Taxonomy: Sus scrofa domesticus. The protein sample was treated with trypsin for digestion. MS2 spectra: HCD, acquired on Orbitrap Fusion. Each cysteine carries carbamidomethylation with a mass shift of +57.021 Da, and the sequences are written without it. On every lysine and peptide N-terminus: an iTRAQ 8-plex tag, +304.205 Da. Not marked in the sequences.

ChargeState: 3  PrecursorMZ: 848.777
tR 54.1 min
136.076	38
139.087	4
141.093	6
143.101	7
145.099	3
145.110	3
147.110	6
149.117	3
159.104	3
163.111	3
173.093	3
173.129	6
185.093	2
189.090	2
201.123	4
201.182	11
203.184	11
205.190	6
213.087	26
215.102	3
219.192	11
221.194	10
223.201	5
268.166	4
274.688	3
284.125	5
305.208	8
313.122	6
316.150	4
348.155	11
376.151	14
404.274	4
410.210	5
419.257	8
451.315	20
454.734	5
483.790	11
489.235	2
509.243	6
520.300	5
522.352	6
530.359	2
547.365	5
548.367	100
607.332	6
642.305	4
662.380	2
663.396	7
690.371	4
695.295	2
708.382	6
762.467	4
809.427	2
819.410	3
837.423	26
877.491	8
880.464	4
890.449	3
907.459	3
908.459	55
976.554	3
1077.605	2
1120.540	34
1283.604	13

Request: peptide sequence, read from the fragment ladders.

A neutral mass of 2543.309 Da follows from the precursor at m/z 848.777 with charge 3+.

y ladder, starting at 19.018 for water plus a proton, read from the C-terminus:
y1 451.315: +432.297 = K(+304.21)
y2 548.367: +97.052 = P
y3 663.396: +115.029 = D
y4 762.467: +99.071 = V
y5 877.491: +115.024 = D
y6 976.554: +99.063 = V
y7 1077.605: +101.051 = T
What is left from the last y ion to MH+: 1466.71 = a gap, not read here

Reading from the N-terminal end, the b series starts at a proton (1.007):
b1 419.257: +418.250 = N with the terminal +304.21
b2 520.300: +101.043 = T
b3 607.332: +87.032 = S
b4 708.382: +101.050 = T
b5 837.423: +129.041 = E
b6 908.459: +71.036 = A
b8 1120.540: +212.081 = a gap that may be D + P (this step gives no order)
b9 1283.604: +163.064 = Y

From b 1283.604, y 1077.605 and the neutral mass: 184.11 = a gap that may be A + L/I (this step gives no order)

Sequence with mass gaps: NTSTEA[gap 212.081]Y[gap 184.11]TVDVDPK.

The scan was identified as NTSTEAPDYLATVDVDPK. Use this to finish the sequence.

The gap of 212.081 is PD, calculated 212.080.
The gap of 184.11 is LA, calculated 184.121.
Total: 2543.322 Da calculated, 2543.309 Da from the precursor.

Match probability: 99%
Peak assignments:
136.076: Imm-Y
173.093: internal-AT
173.129: internal-TV-CO
185.093: internal-PD-CO
201.123: internal-TV
213.087: internal-PD
215.102: internal-VD
274.688: y2^2+
284.125: internal-APD
316.150: internal-TVD
376.151: internal-PDY
419.257: b1
451.315: y1
489.235: internal-PDYL
520.300: b2
530.359: y2-H2O
548.367: y2
607.332: b3
663.396: y3
690.371: b4-H2O
708.382: b4
762.467: y4
809.427: a5
819.410: b5-H2O
837.423: b5
877.491: y5
880.464: a6
890.449: b6-H2O
908.459: b6
976.554: y6
1077.605: y7
1120.540: b8
1283.604: b9